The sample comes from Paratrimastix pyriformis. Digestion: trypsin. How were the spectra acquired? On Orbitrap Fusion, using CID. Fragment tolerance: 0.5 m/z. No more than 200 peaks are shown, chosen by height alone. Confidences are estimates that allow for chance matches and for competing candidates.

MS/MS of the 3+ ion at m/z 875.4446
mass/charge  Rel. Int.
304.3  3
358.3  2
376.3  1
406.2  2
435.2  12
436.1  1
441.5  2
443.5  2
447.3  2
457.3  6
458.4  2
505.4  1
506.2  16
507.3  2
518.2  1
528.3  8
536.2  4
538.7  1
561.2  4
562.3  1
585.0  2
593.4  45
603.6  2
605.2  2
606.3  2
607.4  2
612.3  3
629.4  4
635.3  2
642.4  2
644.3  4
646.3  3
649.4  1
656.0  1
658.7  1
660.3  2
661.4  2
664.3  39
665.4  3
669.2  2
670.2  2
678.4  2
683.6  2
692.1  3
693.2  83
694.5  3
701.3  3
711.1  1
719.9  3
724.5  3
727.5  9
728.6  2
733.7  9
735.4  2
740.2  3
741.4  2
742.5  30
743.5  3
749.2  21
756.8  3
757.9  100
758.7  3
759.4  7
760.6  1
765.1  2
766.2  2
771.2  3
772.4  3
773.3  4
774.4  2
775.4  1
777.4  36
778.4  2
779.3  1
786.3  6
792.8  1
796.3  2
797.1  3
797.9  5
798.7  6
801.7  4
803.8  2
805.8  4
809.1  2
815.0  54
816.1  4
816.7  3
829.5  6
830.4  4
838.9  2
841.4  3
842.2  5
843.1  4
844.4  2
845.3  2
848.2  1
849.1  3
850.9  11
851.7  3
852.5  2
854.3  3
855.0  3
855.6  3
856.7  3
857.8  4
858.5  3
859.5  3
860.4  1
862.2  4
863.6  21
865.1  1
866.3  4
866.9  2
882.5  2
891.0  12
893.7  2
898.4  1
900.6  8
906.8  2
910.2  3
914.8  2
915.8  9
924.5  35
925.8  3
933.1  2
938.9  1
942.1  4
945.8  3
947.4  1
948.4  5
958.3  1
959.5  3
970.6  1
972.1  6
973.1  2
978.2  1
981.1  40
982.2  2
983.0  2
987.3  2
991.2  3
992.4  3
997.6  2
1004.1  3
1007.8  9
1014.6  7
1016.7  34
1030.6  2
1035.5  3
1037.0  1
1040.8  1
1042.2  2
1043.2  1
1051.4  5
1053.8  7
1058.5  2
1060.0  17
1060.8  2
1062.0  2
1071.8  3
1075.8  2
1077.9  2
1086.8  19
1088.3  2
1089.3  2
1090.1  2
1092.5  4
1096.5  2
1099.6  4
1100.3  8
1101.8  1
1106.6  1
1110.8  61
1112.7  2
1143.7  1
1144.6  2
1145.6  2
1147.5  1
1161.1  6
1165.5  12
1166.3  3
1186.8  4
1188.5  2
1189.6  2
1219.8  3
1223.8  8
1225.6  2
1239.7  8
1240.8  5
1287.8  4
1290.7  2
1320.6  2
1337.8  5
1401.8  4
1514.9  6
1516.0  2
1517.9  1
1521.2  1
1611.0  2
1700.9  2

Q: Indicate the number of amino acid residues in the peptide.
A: 23 residues in total.

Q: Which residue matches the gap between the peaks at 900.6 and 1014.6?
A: The residue mass of asparagine (N) is 114.0, which matches the gap of 114.0.

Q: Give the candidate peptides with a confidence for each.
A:
1. (tmt)-QVATISANGDTNIGEFIASAMER [98%]

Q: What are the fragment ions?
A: 304.3: y2+, 435.2: y3+, 506.2: y4+, 593.4: y5+, 664.3: y6+, 777.4: y7+, 924.5: y8+, 1110.8: y10+, 1223.8: y11+, 719.9: y13++, 457.3: b2+, 528.3: b3+, 629.4: b4+, 742.5: b5+, 829.5: b6+, 900.6: b7+, 1014.6: b8+, 1287.8: b11+, 1401.8: b12+, 757.9: b13++, 850.9: b15++, 981.1: b17++, 1016.7: b18++, 1060.0: b19++, 646.3: y6-H2O+, 759.4: y7-H2O+, 1035.5: y9-H2O+, 1092.5: y10-H2O+, 724.5: b5-H2O+, 882.5: b7-H2O+, 749.2: b13-H2O++, 915.8: b16-H2O++, 1007.8: b18-H2O++, 1086.8: b20-H2O++, 436.1: y3+ 13C, 458.4: b2+ 13C, 507.3: y4+ 13C, 665.4: y6+ 13C, 743.5: b5+ 13C, 778.4: y7+ 13C, 830.4: b6+ 13C

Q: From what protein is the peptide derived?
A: Chaperonin 60 (PAPYR_10635, B0F464), residues 161 to 183.

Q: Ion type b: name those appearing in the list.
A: b2, b3, b4, b5, b6, b7, b8, b11, b12, b13, b15, b17, b18 and b19.

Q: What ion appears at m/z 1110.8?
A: m/z 1110.8 is y10+: the last 10 residues (GEFIASAMER), charge 1+.

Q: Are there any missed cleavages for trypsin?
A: Zero.